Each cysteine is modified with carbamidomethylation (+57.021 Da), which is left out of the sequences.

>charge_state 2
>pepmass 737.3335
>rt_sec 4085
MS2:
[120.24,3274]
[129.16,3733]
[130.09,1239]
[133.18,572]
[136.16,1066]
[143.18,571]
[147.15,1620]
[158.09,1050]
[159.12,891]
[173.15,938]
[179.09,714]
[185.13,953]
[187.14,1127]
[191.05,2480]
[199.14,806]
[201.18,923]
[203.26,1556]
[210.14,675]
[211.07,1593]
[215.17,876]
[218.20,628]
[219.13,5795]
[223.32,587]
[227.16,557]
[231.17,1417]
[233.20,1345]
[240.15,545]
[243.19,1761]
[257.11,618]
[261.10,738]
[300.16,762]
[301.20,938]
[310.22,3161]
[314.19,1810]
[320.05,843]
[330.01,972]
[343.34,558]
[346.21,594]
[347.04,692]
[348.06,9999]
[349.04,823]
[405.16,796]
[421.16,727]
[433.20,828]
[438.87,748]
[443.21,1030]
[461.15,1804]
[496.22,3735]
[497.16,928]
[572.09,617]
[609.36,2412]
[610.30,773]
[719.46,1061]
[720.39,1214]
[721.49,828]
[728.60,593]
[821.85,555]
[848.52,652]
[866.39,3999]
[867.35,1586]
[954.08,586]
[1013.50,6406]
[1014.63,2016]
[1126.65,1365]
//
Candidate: MESIEKMESDFK
ID confidence: almost certain
Other possibilities: n/a
Theoretical neutral mass: 1472.6527 Da; Explained intensity: 43%; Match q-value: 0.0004; From protein: Gamma-tubulin complex component 5 (TUBGCP5, Q96RT8); Observed mass: 1472.652 Da
Peak identities: 147.15 -> y1, 496.22 -> y4, 1013.50 -> y8, 1126.65 -> y9, 261.10 -> b2, 348.06 -> b3, 461.15 -> b4, 129.16 -> y1-H2O, 243.19 -> b2-H2O, 443.21 -> b4-H2O, 233.20 -> a2, 320.05 -> a3, 433.20 -> a4, 120.24 -> immonium F, 497.16 -> y4 M+1, 1014.63 -> y8 M+1

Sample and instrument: Organism of origin: Homo sapiens. Conditions of this sample: material: cerebrospinal fluid; time: first demyelinating attack. Digested with trypsin. Acquisition instrument: Orbitrap Fusion. The fragment scans are low resolution (about ±0.5 m/z).